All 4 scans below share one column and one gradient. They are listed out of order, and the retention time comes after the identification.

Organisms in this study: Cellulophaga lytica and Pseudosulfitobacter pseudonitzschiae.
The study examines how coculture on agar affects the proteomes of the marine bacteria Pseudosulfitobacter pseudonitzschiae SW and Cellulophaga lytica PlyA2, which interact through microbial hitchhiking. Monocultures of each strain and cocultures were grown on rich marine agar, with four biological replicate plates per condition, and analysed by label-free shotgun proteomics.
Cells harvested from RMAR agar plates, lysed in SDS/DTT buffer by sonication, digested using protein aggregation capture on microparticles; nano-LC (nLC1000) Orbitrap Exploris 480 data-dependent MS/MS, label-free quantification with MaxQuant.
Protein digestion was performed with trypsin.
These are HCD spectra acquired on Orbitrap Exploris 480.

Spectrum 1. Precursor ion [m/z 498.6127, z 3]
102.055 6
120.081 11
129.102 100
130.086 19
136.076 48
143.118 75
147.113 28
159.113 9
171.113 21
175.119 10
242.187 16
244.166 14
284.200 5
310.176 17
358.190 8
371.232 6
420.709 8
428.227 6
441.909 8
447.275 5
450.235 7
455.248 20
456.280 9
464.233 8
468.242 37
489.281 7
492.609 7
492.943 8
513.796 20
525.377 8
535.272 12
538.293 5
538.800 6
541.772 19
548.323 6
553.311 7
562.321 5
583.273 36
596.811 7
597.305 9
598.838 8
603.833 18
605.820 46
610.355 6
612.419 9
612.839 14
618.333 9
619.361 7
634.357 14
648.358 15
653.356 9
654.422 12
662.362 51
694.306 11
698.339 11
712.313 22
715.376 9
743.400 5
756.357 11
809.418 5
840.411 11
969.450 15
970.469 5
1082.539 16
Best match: GLLKIEKEN[Deamidated]GTYK (very strong, 99%)
Peaks accounted for: y1-18 at 129.102 | a2 at 143.118 | y11^2 at 662.362 | Imm-Y at 136.076 | y10^2 at 605.820 | y4 at 468.242 | y5 at 583.273 | y1 at 147.113 | y6 at 712.313 | b2 at 171.113 | b9^2 at 513.796 | y9^2 at 541.772 | y1-17 at 130.086 | y2 at 310.176 | internal-LK at 242.187 | y9 at 1082.539 | y8 at 969.450 | b6 at 654.422 | y6-18 at 694.306 | y7 at 840.411 | y11-18^2 at 653.356 | y10-17^2 at 597.305 | b8^2 at 456.280 | b5 at 525.377 | p-18^3 13C at 492.943 | y7^2 at 420.709 | y11^3 at 441.909 | y4-18 at 450.235 | y10-18^2 at 596.811 | p-18^3 at 492.609 | Imm-E at 102.055 | internal-KIE at 371.232 | b8-18^2 at 447.275 | b3 at 284.200
Eluted at 18.0 min

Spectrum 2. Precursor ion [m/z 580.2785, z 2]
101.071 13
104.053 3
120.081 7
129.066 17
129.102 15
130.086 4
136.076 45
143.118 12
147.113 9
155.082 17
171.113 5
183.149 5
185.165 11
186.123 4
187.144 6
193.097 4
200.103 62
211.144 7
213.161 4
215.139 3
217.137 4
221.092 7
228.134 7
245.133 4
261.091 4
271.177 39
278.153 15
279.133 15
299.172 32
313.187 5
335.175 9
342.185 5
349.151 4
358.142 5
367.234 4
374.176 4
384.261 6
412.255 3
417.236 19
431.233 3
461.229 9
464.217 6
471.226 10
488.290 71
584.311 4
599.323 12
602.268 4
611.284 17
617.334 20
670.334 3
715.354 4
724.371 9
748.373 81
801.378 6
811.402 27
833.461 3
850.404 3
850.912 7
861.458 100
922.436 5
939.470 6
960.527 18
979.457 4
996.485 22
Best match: YGQSIFEGMK (very strong, 99%)
Peaks accounted for: Imm-Y at 136.076 | y7 at 811.402 | y9 at 996.485 | y5 at 611.284 | y1-18 at 129.102 | y2 at 278.153 | Imm-Q at 101.071 | y1 at 147.113 | y3 at 335.175 | y8-18^2 at 461.229 | y6 at 724.371 | b2 at 221.092 | Imm-F at 120.081 | y8 at 939.470 | y4 at 464.217 | y8-17 at 922.436 | y9-17 at 979.457 | a2 at 193.097 | b3 at 349.151 | y1-17 at 130.086 | Imm-M at 104.053
Eluted at 29.4 min

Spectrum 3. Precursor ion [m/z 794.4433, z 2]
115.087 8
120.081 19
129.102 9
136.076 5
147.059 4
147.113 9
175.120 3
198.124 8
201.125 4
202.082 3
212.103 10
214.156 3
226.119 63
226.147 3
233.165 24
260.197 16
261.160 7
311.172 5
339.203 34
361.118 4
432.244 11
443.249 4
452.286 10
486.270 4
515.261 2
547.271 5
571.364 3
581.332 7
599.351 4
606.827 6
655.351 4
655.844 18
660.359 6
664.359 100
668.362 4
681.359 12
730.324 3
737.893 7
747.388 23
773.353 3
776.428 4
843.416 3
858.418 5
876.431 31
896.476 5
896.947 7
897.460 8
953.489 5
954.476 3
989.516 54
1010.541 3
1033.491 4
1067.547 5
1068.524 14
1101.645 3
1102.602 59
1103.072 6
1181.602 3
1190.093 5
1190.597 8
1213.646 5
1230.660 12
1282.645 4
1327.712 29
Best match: LFPQILESIDGDIK (strong, 90%)
Peaks accounted for: y12^2 at 664.359 | internal-PQ at 226.119 | y10 at 1102.602 | y9 at 989.516 | internal-PQI at 339.203 | y8 at 876.431 | y12 at 1327.712 | a2 at 233.165 | y7 at 747.388 | Imm-F at 120.081 | y12-17^2 at 655.844 | y2 at 260.197 | y11 at 1230.660 | y4 at 432.244 | internal-PQIL at 452.286 | y1-18 at 129.102 | y1 at 147.113 | internal-PQ-28 at 198.124 | b2 at 261.160 | internal-PQILE at 581.332 | y13^2 at 737.893 | y11-18^2 at 606.827 | y6 at 660.359 | b11 at 1213.646 | y5 at 547.271 | y8-18 at 858.418 | b4 at 486.270 | y12-18^2 at 655.351 | b5 at 599.351 | internal-ILES at 443.249 | internal-PQILES at 668.362 | internal-SI at 201.125 | a5 at 571.364
Eluted at 47.0 min

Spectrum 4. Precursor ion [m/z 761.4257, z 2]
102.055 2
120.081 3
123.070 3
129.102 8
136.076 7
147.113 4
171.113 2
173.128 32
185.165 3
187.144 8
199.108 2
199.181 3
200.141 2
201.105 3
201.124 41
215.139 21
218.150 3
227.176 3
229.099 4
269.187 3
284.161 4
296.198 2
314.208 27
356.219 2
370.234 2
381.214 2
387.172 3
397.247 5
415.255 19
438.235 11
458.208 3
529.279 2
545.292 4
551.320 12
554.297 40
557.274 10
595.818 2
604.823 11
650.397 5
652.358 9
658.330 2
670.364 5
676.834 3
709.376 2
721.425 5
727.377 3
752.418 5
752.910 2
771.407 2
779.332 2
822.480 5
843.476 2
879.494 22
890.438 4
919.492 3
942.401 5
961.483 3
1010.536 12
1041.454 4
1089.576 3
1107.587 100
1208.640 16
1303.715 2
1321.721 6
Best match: SILTPMGTAVIGYAK (very strong, 99%)
Peaks accounted for: y11 at 1107.587 | b2 at 201.124 | y11^2 at 554.297 | a2 at 173.128 | b3 at 314.208 | y9 at 879.494 | internal-LT at 215.139 | b4 at 415.255 | y12 at 1208.640 | y5 at 551.320 | y10 at 1010.536 | y12^2 at 604.823 | y4 at 438.235 | internal-PMGTAV at 557.274 | y13-18^2 at 652.358 | internal-LT-28 at 187.144 | y1-18 at 129.102 | Imm-Y at 136.076 | y13 at 1321.721 | y7 at 721.425 | b4-18 at 397.247 | y8 at 822.480 | p-18^2 at 752.418 | y1 at 147.113 | y11-18^2 at 545.292 | internal-PM at 229.099 | y11-18 at 1089.576 | internal-IL at 227.176 | internal-PMGTA at 458.208 | y2 at 218.150 | internal-TPMG at 387.172 | internal-IL-28 at 199.181 | internal-PM-28 at 201.105 | y12-18^2 at 595.818 | p-17^2 at 752.910 | y3 at 381.214 | y2-18 at 200.141 | internal-TP at 199.108 | b3-18 at 296.198 | y13-18 at 1303.715 | internal-AV at 171.113
Eluted at 35.7 min